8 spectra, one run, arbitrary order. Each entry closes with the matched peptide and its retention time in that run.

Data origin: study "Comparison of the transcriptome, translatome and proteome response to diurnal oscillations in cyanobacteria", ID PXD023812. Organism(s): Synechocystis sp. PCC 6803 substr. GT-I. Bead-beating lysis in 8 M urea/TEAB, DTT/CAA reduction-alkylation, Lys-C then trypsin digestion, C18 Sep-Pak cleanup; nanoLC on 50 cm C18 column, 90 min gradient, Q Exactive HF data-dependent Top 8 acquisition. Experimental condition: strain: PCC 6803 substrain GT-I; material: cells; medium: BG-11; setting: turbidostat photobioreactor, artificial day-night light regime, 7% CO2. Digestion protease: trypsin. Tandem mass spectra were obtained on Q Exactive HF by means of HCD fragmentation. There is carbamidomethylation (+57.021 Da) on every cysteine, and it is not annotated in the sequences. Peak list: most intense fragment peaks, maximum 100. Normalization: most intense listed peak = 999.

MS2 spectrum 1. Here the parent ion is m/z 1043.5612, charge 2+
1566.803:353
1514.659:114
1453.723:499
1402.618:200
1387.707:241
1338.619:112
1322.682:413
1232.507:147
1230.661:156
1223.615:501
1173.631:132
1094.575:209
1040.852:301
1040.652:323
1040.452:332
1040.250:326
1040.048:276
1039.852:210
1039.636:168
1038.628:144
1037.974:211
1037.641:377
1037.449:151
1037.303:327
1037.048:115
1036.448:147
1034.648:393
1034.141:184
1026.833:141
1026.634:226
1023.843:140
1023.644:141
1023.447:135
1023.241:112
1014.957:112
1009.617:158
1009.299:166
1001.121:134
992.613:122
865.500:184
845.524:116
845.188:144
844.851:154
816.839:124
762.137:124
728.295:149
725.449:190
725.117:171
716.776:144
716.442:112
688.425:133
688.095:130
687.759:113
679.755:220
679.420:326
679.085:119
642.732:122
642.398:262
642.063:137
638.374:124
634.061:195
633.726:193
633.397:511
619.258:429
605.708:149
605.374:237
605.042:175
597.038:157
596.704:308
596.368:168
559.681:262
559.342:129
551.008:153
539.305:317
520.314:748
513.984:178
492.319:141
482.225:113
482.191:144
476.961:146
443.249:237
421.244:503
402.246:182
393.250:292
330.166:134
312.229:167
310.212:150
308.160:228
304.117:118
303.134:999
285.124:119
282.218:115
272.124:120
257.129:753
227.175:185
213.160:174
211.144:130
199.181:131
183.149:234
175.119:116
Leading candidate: (-17.03)-QVPIVLMVENDNLVHNIR (prob. 99%)
Annotation: 175.119 = y1; 308.160 = b3; 310.212 = internal VPI; 393.250 = a4; 402.246 = y3; 421.244 = b4; 492.319 = a5; 520.314 = b5; 539.305 = y4; 633.397 = b6; 638.374 = y5; 865.500 = y7; 1094.575 = y9; 1223.615 = y10; 1322.682 = y11; 1453.723 = y12; 1566.803 = y13
Probably mixed in: ILTDIQGIEDFLGDM(+15.99)DFK (2+), giving 227.175 = b2; 443.249 = b4; 728.295 = y6; 1232.507 = y10; 1402.618 = y12
tR = 68.8 min

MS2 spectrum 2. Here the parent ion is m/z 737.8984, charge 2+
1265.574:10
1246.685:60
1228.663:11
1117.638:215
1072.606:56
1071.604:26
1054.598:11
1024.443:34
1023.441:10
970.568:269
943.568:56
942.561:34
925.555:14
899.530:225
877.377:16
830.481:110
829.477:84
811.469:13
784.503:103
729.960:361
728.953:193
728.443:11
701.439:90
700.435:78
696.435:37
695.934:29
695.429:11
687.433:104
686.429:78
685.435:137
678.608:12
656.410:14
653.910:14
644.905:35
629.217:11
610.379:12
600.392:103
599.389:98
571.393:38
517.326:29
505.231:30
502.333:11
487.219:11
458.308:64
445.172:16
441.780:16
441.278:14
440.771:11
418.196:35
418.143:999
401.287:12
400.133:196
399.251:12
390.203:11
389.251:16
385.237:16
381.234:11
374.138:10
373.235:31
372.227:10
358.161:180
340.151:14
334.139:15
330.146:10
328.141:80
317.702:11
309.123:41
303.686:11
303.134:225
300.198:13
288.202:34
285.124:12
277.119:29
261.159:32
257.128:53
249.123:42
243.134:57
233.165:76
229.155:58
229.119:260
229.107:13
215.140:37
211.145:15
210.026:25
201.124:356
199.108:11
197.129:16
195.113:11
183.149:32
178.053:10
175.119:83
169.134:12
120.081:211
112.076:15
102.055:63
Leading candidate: DLEFADVNLGLIR (prob. 99%)
Annotation: 102.055 = immonium E; 120.081 = immonium F; 175.119 = y1; 201.124 = a2; 229.119 = b2; 288.202 = y2; 334.139 = internal FAD; 340.151 = b3-18; 358.161 = b3; 401.287 = y3; 441.278 = y4-17; 458.308 = y4; 487.219 = b4-18; 505.231 = b4; 571.393 = y5; 685.435 = y6; 784.503 = y7; 899.530 = y8; 970.568 = y9; 1117.638 = y10; 1228.663 = y11-18; 1246.685 = y11
Probably mixed in: FLEDQENFLEIETPILTR (3+), giving 261.159 = b2; 389.251 = y3; 390.203 = b3; 502.333 = y4; 599.389 = y5; 700.435 = y6; 829.477 = y7; 942.561 = y8; 1023.441 = b8; 1071.604 = y9; 1265.574 = b10
tR = 64.6 min

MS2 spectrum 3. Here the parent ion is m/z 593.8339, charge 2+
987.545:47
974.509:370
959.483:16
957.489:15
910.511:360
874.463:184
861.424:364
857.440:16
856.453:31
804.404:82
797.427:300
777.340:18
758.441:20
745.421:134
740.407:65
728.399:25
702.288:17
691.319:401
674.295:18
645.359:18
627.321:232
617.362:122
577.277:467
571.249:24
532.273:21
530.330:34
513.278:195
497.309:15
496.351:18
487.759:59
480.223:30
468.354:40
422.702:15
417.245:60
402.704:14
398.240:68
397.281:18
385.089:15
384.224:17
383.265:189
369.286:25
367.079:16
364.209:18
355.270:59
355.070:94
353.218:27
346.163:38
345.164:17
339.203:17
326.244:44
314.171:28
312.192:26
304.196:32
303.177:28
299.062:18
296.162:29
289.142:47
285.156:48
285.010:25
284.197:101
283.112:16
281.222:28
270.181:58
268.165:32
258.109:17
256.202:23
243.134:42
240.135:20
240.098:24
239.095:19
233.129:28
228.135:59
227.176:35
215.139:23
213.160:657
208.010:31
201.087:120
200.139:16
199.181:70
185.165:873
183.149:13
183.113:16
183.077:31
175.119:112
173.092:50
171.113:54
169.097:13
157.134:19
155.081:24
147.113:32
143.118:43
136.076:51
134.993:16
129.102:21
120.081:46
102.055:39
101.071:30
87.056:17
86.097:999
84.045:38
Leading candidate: VILGINPSAM(+15.99)R (prob. 99%)
Annotation: 86.097 = immonium L/I; 87.056 = immonium N; 143.118 = internal LG-28; 171.113 = internal LG; 175.119 = y1; 185.165 = a2; 199.181 = internal IL-28; 200.139 = internal IN-28; 213.160 = b2; 227.176 = internal IL; 228.135 = internal IN; 284.197 = internal ILG; 285.156 = internal GIN; 289.142 = y5^2; 326.244 = b3; 346.163 = y6^2; 355.270 = a4; 383.265 = b4; 397.281 = internal ILGI; 398.240 = internal LGIN; 402.704 = y7^2; 422.702 = y8-17^2; 468.354 = a5; 480.223 = y4; 487.759 = y9^2; 496.351 = b5; 513.278 = y5-64; 577.277 = y5; 627.321 = y6-64; 674.295 = y6-17; 691.319 = y6; 740.407 = y7-64; 797.427 = y8-64; 804.404 = y7; 861.424 = y8; 910.511 = y9-64; 957.489 = y9-17; 974.509 = y9
Probably mixed in: EAIEQSILER (2+), giving 201.087 = b2; 314.171 = b3; 417.245 = y3; 530.330 = y4; 617.362 = y5; 745.421 = y6; 874.463 = y7; 987.545 = y8
tR = 37.8 min

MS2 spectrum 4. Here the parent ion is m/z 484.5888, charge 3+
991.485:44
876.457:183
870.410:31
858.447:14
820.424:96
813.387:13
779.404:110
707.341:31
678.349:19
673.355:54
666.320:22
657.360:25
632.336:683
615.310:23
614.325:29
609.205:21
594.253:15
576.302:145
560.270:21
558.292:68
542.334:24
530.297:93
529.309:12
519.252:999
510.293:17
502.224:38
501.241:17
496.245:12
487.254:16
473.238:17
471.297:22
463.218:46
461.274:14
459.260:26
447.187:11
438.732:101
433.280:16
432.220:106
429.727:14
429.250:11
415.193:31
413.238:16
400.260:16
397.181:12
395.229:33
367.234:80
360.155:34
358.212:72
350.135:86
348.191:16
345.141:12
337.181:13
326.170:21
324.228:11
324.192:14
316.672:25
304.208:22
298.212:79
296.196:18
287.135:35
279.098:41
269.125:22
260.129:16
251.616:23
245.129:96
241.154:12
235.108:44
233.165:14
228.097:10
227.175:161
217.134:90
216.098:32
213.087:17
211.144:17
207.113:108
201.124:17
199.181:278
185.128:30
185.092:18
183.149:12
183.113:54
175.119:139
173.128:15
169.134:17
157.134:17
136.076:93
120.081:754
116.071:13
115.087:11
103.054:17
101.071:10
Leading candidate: LLAYDPFISQER (prob. 99%)
Annotation: 101.071 = immonium Q; 120.081 = immonium F; 136.076 = immonium Y; 157.134 = internal LA-28; 173.128 = internal IS-28; 175.119 = y1; 183.113 = internal IS-18; 185.092 = internal DP-28; 185.128 = internal LA; 199.181 = a2; 201.124 = internal IS; 207.113 = internal AY-28; 213.087 = internal DP; 216.098 = internal SQ; 217.134 = internal PF-28; 227.175 = b2; 235.108 = internal AY; 245.129 = internal PF; 251.616 = y4-17^2; 260.129 = y4^2; 279.098 = internal YD; 287.135 = y2-17; 298.212 = b3; 316.672 = y5^2; 345.141 = internal SQE; 348.191 = internal LAY; 350.135 = internal AYD; 358.212 = internal PFI; 360.155 = internal DPF; 415.193 = y3-17; 429.727 = y7-18^2; 432.220 = y3; 433.280 = a4; 438.732 = y7^2; 447.187 = internal AYDP; 461.274 = b4; 463.218 = internal LAYD; 473.238 = internal DPFI; 496.245 = y8^2; 501.241 = y4-18; 502.224 = y4-17; 519.252 = y4; 558.292 = b5-18; 576.302 = b5; 614.325 = y5-18; 615.310 = y5-17; 632.336 = y5; 673.355 = b6; 779.404 = y6; 820.424 = b7; 858.447 = y7-18; 876.457 = y7; 991.485 = y8
tR = 51.0 min

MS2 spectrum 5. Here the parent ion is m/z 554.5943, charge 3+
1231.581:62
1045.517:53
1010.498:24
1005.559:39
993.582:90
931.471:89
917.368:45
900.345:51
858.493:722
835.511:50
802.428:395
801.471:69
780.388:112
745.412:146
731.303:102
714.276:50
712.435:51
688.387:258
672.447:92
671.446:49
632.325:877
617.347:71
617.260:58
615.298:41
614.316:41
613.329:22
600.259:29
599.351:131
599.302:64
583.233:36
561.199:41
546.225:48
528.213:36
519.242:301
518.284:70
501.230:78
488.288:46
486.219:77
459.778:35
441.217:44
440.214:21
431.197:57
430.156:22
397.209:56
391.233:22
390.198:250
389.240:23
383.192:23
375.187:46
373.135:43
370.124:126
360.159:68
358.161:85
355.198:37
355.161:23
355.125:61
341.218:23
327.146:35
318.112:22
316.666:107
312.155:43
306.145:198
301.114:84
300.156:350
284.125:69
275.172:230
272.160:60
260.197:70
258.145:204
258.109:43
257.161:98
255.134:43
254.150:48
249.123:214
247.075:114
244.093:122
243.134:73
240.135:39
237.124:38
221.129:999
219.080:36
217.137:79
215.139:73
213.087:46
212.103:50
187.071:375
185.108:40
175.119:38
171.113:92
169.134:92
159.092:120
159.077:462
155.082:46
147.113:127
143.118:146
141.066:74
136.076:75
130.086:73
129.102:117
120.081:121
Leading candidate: DALMDANEGILEDQK (prob. 99%)
Annotation: 129.102 = y1-18; 130.086 = y1-17; 143.118 = internal GI-28; 147.113 = y1; 159.077 = a2; 171.113 = internal GI; 187.071 = b2; 215.139 = internal LE-28; 219.080 = internal MD-28; 243.134 = internal LE; 244.093 = internal NE; 247.075 = internal MD; 257.161 = y2-18; 258.145 = y2-17; 272.160 = a3; 275.172 = y2; 300.156 = b3; 301.114 = internal DAN; 316.666 = y5^2; 318.112 = internal MDA; 355.125 = internal EDQ-18; 358.161 = internal LED; 360.159 = internal LMD; 373.135 = internal EDQ; 390.198 = y3; 430.156 = internal DANE; 431.197 = b4; 486.219 = internal LEDQ; 501.230 = y4-18; 519.242 = y4; 528.213 = b5-18; 546.225 = b5; 614.316 = y5-18; 615.298 = y5-17; 617.260 = b6; 632.325 = y5; 714.276 = b7-17; 731.303 = b7; 745.412 = y6; 802.428 = y7; 900.345 = b9-17; 917.368 = b9; 931.471 = y8; 1045.517 = y9; 1231.581 = y11
Probably mixed in: TFGLAVEEIK (2+), giving 249.123 = b2; 260.197 = y2; 306.145 = b3; 389.240 = y3; 518.284 = y4; 617.347 = y5; 688.387 = y6; 801.471 = y7; 858.493 = y8; 1005.559 = y9
tR = 45.3 min

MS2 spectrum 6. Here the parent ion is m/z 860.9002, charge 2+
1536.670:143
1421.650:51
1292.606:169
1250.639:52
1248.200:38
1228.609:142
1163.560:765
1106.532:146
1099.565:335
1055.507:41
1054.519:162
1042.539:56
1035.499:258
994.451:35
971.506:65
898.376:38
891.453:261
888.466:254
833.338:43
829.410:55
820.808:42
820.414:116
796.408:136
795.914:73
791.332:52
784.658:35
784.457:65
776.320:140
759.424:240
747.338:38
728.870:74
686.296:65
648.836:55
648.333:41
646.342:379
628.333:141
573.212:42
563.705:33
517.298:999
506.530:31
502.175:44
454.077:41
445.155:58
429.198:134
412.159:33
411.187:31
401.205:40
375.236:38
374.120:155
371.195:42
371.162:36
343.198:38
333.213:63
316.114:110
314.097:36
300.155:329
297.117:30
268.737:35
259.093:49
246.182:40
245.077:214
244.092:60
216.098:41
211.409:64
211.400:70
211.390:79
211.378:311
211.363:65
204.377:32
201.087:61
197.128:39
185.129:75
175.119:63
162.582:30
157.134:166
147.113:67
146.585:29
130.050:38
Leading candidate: LADEEGAM(+15.99)EIEPSSVK (prob. 99%)
Annotation: 147.113 = y1; 157.134 = a2; 185.129 = b2; 245.077 = internal DE; 246.182 = y2; 259.093 = internal EE; 300.155 = b3; 316.114 = internal ADE; 333.213 = y3; 371.195 = internal PSSV; 374.120 = internal DEE; 401.205 = a4; 411.187 = b4-18; 429.198 = b4; 445.155 = internal ADEE; 517.298 = y5; 628.333 = y6-18; 646.342 = y6; 686.296 = b7; 759.424 = y7; 833.338 = b8; 888.466 = y8; 898.376 = b9-64; 971.506 = y9-64; 1035.499 = y9; 1042.539 = y10-64; 1099.565 = y11-64; 1106.532 = y10; 1163.560 = y11; 1228.609 = y12-64; 1292.606 = y12; 1421.650 = y13; 1536.670 = y14
tR = 31.9 min

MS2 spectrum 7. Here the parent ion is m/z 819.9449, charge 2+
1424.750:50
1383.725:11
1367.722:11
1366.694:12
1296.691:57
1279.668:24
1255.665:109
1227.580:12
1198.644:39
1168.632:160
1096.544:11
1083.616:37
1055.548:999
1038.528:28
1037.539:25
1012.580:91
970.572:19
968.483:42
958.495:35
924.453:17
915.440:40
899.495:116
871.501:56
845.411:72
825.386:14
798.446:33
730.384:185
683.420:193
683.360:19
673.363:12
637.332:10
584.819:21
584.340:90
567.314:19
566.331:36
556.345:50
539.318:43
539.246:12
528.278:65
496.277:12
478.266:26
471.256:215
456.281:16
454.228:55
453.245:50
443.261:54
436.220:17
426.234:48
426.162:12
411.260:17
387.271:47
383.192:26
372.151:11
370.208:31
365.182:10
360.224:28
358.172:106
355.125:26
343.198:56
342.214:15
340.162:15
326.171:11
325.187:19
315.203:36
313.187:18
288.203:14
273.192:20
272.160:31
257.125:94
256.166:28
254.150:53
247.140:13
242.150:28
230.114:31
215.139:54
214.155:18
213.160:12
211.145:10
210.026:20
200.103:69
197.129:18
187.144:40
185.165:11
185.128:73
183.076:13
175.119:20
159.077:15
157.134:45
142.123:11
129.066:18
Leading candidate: ITGAQLPLDGGNDRVI (prob. 99%)
Annotation: 129.066 = internal GA; 159.077 = internal TG; 187.144 = a2; 197.129 = b2-18; 200.103 = internal AQ; 211.145 = internal LP; 213.160 = y2-18; 214.155 = internal QL-28; 215.139 = b2; 230.114 = internal TGA; 242.150 = internal QL; 254.150 = b3-18; 257.125 = internal GAQ; 272.160 = b3; 313.187 = internal AQL; 315.203 = a4; 325.187 = b4-18; 326.171 = internal PLD; 343.198 = b4; 358.172 = internal TGAQ; 370.208 = internal GAQL; 383.192 = internal PLDG; 387.271 = y3; 443.261 = a5; 453.245 = b5-18; 454.228 = b5-17; 471.256 = b5; 528.278 = y10^2; 556.345 = a6; 566.331 = b6-18; 567.314 = b6-17; 584.340 = b6; 584.819 = y11^2; 673.363 = y6; 730.384 = y7; 845.411 = y8; 958.495 = y9; 1037.539 = y10-18; 1038.528 = y10-17; 1055.548 = y10; 1168.632 = y11; 1279.668 = y12-17; 1296.691 = y12; 1367.722 = y13; 1424.750 = y14
tR = 46.7 min

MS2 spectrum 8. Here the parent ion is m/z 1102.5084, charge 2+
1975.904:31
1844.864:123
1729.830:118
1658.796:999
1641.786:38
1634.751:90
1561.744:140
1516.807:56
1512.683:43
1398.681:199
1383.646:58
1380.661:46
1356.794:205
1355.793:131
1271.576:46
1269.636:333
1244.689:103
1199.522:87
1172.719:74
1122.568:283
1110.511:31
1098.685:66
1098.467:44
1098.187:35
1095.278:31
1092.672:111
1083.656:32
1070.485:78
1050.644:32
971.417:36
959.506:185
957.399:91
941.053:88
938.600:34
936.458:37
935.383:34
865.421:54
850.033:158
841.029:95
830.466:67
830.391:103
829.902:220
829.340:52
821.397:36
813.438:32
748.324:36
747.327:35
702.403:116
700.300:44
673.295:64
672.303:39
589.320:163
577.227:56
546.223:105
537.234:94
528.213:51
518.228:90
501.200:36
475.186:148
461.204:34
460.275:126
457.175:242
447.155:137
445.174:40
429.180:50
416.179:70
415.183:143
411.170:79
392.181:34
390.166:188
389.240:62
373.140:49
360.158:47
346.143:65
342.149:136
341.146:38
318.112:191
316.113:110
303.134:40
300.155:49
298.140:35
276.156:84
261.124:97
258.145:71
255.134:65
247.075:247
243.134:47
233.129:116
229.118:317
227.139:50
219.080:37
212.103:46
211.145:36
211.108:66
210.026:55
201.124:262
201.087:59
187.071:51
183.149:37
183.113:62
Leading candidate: EVMDAPYEFYEQIEALEK (prob. 99%)
Annotation: 187.071 = internal DA; 201.087 = internal EA; 201.124 = a2; 211.108 = b2-18; 219.080 = internal MD-28; 229.118 = b2; 233.129 = internal PY-28; 243.134 = internal IE; 247.075 = internal MD; 258.145 = y2-18; 261.124 = internal PY; 276.156 = y2; 318.112 = internal MDA; 342.149 = b3-18; 346.143 = internal VMD; 360.158 = b3; 389.240 = y3; 390.166 = internal PYE; 457.175 = b4-18; 460.275 = y4; 461.204 = internal APYE; 475.186 = b4; 518.228 = a5; 528.213 = b5-18; 537.234 = internal PYEF; 546.223 = b5; 589.320 = y5; 700.300 = internal PYEFY; 702.403 = y6; 813.438 = y7-17; 829.340 = internal PYEFYE; 829.902 = y13^2; 830.466 = y7; 865.421 = y14^2; 935.383 = b8; 959.506 = y8; 1122.568 = y9; 1269.636 = y10; 1380.661 = y11-18; 1398.681 = y11; 1561.744 = y12; 1658.796 = y13; 1729.830 = y14; 1844.864 = y15; 1975.904 = y16
tR = 67.5 min